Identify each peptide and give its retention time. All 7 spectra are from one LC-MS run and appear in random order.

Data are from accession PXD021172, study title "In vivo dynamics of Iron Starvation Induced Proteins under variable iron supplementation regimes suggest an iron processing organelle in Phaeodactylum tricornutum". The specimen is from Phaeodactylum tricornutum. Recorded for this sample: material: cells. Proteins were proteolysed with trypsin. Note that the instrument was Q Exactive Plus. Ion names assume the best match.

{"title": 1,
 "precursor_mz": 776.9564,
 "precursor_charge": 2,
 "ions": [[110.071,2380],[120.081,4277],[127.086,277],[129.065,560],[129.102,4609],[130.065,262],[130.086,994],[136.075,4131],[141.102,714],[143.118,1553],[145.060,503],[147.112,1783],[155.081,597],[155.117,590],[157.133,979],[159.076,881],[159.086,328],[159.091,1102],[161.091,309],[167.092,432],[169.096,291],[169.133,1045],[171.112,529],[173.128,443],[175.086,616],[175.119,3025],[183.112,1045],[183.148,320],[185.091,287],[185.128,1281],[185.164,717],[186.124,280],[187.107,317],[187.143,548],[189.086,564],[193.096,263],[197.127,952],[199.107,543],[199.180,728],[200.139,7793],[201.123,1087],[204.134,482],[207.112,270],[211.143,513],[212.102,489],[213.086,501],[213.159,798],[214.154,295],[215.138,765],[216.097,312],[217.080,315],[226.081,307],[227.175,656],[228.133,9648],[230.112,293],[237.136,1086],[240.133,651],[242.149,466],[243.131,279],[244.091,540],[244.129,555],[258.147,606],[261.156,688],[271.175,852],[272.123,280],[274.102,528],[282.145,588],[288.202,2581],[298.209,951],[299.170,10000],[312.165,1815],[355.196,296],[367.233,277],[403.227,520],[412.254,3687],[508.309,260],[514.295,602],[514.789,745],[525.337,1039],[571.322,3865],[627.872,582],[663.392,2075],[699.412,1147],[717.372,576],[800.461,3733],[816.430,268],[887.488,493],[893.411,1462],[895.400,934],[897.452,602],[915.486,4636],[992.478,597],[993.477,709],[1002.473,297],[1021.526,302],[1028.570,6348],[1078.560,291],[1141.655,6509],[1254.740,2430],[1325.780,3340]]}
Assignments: y1 175.119 | y2 288.202 | y4 514.295 | y5 571.322 | y6 699.412 | y7 800.461 | y8 915.486 | y9 1028.570 | y9²⁺ 514.789 | y10 1141.655 | y11 1254.740 | y11²⁺ 627.872 | y12 1325.780 | y12²⁺ 663.392 | b2 228.133 | b3 299.170 | b4 412.254 | b5 525.337 | b3-NH3 282.145 | b5-NH3 508.309 | a2 200.139 | a3 271.175 | int. GP-CO 127.086 | int. GP 155.081 | int. IA-CO 157.133 | int. IA 185.128 | int. KG 186.124 | int. DT-CO 189.086 | int. IL-CO 199.180 | int. EI-CO 215.138 | int. DT 217.080 | int. IL 227.175 | int. EI 243.131 | int. IAI 298.209
Top hit: NIAILLDTKGPEIR - 99%
Elution time: 50.0 minutes

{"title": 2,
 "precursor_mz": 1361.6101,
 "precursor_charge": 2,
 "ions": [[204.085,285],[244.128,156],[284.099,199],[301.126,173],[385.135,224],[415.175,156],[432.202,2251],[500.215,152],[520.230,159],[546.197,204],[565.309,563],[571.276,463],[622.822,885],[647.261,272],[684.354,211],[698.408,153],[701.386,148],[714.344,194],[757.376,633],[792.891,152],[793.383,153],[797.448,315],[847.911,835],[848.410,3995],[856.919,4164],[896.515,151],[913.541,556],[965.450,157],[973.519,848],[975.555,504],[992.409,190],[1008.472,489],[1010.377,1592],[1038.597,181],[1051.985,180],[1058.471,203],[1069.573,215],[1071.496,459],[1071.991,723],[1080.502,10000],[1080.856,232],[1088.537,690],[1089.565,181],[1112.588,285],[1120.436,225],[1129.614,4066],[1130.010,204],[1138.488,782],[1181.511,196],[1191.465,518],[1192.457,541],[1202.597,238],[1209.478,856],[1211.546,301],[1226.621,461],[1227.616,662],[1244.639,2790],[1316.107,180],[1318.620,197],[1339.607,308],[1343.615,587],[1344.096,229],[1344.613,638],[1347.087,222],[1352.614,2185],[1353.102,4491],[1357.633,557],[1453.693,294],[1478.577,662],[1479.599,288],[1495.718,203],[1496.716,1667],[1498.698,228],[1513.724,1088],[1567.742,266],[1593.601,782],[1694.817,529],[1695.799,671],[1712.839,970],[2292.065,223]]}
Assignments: y3 432.202 | y5 701.386 | y7 913.541 | y9 1129.614 | y10 1244.639 | y13 1513.724 | y13²⁺ 757.376 | y14²⁺ 792.891 | y15 1712.839 | y15²⁺ 856.919 | y18²⁺ 1008.472 | y19²⁺ 1051.985 | y20²⁺ 1080.502 | y22²⁺ 1211.546 | b2 301.126 | b9 1010.377 | b11 1209.478 | b14 1478.577 | b15 1593.601 | y3-NH3 415.175 | y4-NH3 571.276 | y5-NH3 684.354 | y6-NH3 797.448 | y7-NH3 896.515 | y9-NH3 1112.588 | y10-H2O 1226.621 | y10-NH3 1227.616 | y13-H2O 1495.718 | y13-NH3 1496.716 | y14-NH3 1567.742 | y15-H2O 1694.817 | y15-NH3 1695.799 | y15-H2O²⁺ 847.911 | y15-NH3²⁺ 848.410 | y20-H2O²⁺ 1071.496 | y20-NH3²⁺ 1071.991 | b2-NH3 284.099 | b4-NH3 546.197 | b10-H2O 1120.436 | b11-H2O 1191.465 | b11-NH3 1192.457 | prec-H2O²⁺ 1352.614 | prec-NH3²⁺ 1353.102 | int. PGDD 385.135
Top hit: WNFDGSSTDQAPGDDSEVILRPC[+57.0215]R - 99%
Elution time: 53.2 minutes

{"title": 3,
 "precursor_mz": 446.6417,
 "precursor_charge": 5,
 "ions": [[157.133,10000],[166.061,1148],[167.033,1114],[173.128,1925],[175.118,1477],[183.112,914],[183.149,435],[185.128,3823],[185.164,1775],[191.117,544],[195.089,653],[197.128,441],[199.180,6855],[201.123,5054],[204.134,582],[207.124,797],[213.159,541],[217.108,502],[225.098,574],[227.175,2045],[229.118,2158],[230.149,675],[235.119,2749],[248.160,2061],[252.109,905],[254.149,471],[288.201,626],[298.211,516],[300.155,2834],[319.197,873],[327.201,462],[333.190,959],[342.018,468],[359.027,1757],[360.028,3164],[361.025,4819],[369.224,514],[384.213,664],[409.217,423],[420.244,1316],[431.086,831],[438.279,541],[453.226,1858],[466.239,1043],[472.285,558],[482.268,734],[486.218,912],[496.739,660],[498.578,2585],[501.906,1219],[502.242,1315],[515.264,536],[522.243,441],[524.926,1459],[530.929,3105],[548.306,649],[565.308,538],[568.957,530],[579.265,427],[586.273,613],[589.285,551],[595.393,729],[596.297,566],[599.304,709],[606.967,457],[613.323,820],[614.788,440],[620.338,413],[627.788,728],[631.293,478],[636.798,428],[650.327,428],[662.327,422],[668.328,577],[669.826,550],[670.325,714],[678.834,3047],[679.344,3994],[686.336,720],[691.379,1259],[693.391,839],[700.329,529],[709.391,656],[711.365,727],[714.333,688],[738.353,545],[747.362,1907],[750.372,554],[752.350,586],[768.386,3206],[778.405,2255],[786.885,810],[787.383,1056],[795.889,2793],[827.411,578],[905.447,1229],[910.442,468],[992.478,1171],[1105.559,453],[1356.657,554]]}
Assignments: y2 248.160 | y3 319.197 | y4 420.244 | y5 548.306 | y6 711.365 | y7 768.386 | y8 905.447 | y8²⁺ 453.226 | y9 992.478 | y9²⁺ 496.739 | y10 1105.559 | y12²⁺ 650.327 | y13 1356.657 | y13²⁺ 678.834 | y14²⁺ 747.362 | y14³⁺ 498.578 | y15²⁺ 795.889 | y15³⁺ 530.929 | y17³⁺ 606.967 | b2 227.175 | b3 298.211 | y2-H2O 230.149 | y7-H2O 750.372 | y13-H2O²⁺ 669.826 | y13-NH3²⁺ 670.325 | y14-H2O²⁺ 738.353 | y15-H2O²⁺ 786.885 | y15-NH3²⁺ 787.383 | a2 199.180 | int. HGG 252.109 | int. ALD 300.155 | int. PHGGH 486.218 | int. PHGGHL 599.304
Top hit: ILALDLPHGGHLSHGYQTATK - 99%
Probable second peptide in the scan: LVNVGFSR, charge 2, m/z 446.26; its peaks: y1 175.118 | b2 213.159 | b3 327.201 | y3 409.217 | y4 466.239 | y5 565.308
Elution time: 33.5 minutes

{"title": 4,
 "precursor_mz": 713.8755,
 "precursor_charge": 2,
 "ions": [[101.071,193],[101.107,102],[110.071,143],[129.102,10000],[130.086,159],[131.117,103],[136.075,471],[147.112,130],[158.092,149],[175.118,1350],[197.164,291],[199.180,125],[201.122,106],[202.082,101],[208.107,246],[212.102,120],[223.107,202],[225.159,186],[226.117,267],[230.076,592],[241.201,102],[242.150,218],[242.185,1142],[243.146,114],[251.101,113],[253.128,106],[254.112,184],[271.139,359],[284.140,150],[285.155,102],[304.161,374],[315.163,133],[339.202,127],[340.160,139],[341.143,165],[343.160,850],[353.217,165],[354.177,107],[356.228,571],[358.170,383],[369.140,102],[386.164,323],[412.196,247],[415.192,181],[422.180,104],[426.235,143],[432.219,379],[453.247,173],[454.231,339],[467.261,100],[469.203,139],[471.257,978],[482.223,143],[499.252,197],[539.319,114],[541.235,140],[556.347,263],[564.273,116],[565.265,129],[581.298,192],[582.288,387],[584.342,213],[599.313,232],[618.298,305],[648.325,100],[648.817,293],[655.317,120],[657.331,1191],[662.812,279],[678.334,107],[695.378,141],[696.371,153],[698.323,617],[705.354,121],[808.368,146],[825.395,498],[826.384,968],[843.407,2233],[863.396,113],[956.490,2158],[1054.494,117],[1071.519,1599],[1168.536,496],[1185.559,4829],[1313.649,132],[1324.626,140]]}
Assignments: y1 175.118 | y2 304.161 | y3 432.219 | y4 618.298 | y6 843.407 | y7 956.490 | y8 1071.519 | y9 1185.559 | y10 1313.649 | y10²⁺ 657.331 | b2 242.185 | b3 356.228 | b4 471.257 | b5 584.342 | y1-NH3 158.092 | y3-NH3 415.192 | y5-NH3 698.323 | y6-H2O 825.395 | y6-NH3 826.384 | y8-NH3 1054.494 | y9-NH3 1168.536 | y10-H2O²⁺ 648.325 | y10-NH3²⁺ 648.817 | b2-NH3 225.159 | b3-NH3 339.202 | b4-H2O 453.247 | b4-NH3 454.231 | a5 556.347 | prec-NH3²⁺ 705.354 | int. ND-CO 202.082 | int. QP 226.117 | int. ND 230.076 | int. IQ 242.150 | int. KN 243.146 | int. PW 284.140 | int. NDI 343.160 | int. KND 358.170 | int. QPW 412.196 | int. PWQE 541.235 | immonium Q 101.071 | immonium K 101.107
Top hit: IKNDIQPWQER - 99%
Elution time: 26.5 minutes

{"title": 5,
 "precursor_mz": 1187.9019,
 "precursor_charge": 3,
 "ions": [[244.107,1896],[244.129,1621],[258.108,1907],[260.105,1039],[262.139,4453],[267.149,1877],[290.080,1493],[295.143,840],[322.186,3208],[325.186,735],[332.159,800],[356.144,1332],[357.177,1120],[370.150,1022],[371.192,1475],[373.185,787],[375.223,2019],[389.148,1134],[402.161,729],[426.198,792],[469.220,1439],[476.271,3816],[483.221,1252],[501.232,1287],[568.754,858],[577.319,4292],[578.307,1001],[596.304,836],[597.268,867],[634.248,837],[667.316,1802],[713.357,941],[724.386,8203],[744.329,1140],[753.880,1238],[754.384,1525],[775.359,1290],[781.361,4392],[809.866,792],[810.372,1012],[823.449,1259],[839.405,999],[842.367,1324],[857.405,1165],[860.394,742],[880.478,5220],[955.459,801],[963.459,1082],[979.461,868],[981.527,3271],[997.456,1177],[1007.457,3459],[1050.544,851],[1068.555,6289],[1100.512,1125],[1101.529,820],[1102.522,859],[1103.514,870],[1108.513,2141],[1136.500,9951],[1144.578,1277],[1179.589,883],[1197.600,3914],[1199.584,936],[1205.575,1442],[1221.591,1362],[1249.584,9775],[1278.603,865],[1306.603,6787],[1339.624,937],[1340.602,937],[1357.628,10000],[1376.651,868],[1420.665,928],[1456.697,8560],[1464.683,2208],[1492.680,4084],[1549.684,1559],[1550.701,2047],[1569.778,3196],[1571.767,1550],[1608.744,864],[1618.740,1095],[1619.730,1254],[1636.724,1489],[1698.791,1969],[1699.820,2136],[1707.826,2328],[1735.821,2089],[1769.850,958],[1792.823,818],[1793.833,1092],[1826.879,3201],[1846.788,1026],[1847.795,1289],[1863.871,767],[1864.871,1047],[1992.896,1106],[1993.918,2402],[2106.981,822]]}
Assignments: y2 262.139 | y3 375.223 | y4 476.271 | y5 577.319 | y6 724.386 | y7 823.449 | y8 880.478 | y9 981.527 | y10 1068.555 | y11 1197.600 | y12 1357.628 | y13 1456.697 | y14 1569.778 | y16 1769.850 | y17 1826.879 | b2 295.143 | b5 667.316 | b6 781.361 | b8 1007.457 | b9 1136.500 | b9²⁺ 568.754 | b10 1249.584 | b11 1306.603 | b12 1492.680 | b13²⁺ 775.359 | b14 1636.724 | b15 1735.821 | b16 1792.823 | b17 1863.871 | b18 1992.896 | y2-H2O 244.129 | y10-H2O 1050.544 | y11-H2O 1179.589 | y12-H2O 1339.624 | y12-NH3 1340.602 | y31-H2O²⁺ 1698.791 | b7-H2O 860.394 | b14-H2O 1618.740 | b14-H2O²⁺ 809.866 | a2 267.149 | a8 979.461 | a10 1221.591 | a11 1278.603 | a12 1464.683 | a14 1608.744 | int. GW 244.107 | int. GAE 258.108 | int. VC[+57.0215] 260.105 | int. C[+57.0215]E 290.080 | int. PEE 356.144 | int. VGAE 357.177 | int. GAEI 371.192 | int. SER 373.185 | int. VC[+57.0215]E 389.148 | b14-H2O²⁺ M+1 810.372 | b14-H2O M+1 1619.730 | b16 M+1 1793.833 | b17 M+1 1864.871
Top hit: FFSERNPEEIGWGSVGAEIVC[+57.0215]ESTGVFTTIDK - 99%
Elution time: 82.5 minutes

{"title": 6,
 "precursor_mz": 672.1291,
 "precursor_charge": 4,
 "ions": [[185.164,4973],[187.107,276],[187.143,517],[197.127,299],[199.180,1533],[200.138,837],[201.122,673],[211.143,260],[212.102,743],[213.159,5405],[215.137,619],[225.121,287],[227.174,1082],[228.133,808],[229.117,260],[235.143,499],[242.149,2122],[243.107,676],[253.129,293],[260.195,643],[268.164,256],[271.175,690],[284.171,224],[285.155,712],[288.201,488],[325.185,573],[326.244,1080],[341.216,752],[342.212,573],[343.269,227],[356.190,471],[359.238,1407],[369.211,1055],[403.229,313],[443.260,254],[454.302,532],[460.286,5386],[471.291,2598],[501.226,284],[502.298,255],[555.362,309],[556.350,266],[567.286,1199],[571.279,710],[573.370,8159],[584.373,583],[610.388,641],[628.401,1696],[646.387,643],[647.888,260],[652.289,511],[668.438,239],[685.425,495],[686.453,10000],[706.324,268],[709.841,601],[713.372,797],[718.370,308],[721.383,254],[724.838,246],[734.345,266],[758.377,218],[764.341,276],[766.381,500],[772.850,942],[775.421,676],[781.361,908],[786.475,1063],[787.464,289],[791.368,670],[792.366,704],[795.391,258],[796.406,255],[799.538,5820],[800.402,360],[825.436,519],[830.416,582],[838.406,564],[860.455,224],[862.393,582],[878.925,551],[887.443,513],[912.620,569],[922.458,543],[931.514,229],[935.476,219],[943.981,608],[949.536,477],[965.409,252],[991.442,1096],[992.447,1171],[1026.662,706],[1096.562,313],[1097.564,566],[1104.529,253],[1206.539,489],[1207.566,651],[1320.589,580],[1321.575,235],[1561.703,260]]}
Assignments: y2 288.201 | y3 359.238 | y4 460.286 | y5 573.370 | y6 686.453 | y7 799.538 | y8 912.620 | y9 1026.662 | b2 213.159 | b3 326.244 | b4 454.302 | b8 860.455 | b13²⁺ 709.841 | b14²⁺ 766.381 | b15²⁺ 830.416 | b16²⁺ 887.443 | b17²⁺ 943.981 | y2-NH3 271.175 | y3-NH3 342.212 | y4-NH3 443.260 | y5-H2O 555.362 | y6-H2O 668.438 | b16-NH3²⁺ 878.925 | a2 185.164 | int. LT-CO 187.143 | int. LT-H2O 197.127 | int. LL-CO 199.180 | int. NL-CO 200.138 | int. LT 215.137 | int. LL 227.174 | int. NL 228.133 | int. LQ 242.149 | int. QN 243.107 | int. VLQ 341.216 | int. NLQ 356.190
Top hit: IVLQGSDFSDNKNLQNLLILTAIR - 99%
Probable second peptide in the scan: DRAIDYGAEIVNGLVTSIDIPADHK, charge 4, m/z 671.35; its peaks: y2 284.171 | y5 567.286 | b5 571.279 | b6 734.345 | b7 791.368 | y7 795.391 | b9 991.442 | y10 1096.562 | b10 1104.529
Elution time: 76.1 minutes

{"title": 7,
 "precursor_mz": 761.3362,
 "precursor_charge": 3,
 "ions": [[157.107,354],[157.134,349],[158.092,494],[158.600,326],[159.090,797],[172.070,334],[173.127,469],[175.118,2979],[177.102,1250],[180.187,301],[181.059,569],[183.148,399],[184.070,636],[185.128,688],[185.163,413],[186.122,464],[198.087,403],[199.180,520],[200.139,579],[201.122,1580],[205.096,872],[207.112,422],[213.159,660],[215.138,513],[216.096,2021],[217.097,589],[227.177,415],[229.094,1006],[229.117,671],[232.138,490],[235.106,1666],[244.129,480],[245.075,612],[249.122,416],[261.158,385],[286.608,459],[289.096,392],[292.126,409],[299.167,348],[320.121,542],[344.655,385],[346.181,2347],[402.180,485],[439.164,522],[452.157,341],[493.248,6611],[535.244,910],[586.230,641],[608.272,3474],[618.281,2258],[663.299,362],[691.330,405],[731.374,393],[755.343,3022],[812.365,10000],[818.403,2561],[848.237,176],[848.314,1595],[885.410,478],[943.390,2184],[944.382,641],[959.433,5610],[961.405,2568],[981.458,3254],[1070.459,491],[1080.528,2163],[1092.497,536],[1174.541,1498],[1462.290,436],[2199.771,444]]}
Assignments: y1 175.118 | y2 232.138 | y4 346.181 | y5 493.248 | y6 608.272 | y7 755.343 | y8 812.365 | y9 959.433 | y11 1174.541 | b3 172.070 | b4 229.094 | b11 848.314 | b12 961.405 | y1-H2O 157.107 | y1-NH3 158.092 | y10-NH3 1070.459 | y10-H2O²⁺ 535.244 | b8-H2O 439.164 | b9-H2O 586.230 | b12-H2O 943.390 | int. GF-CO 177.102 | int. SQ-H2O 198.087 | int. DL-CO 201.122 | int. GF 205.096 | int. FS-CO 207.112 | int. SQ 216.096 | int. FS-H2O 217.097 | int. DL 229.117 | int. FS 235.106 | int. ED 245.075 | int. LF 261.158 | int. GFD 320.121
Top hit: GGGGGGGGFEDLFSQFGFDFGGGR - 99%
Elution time: 91.7 minutes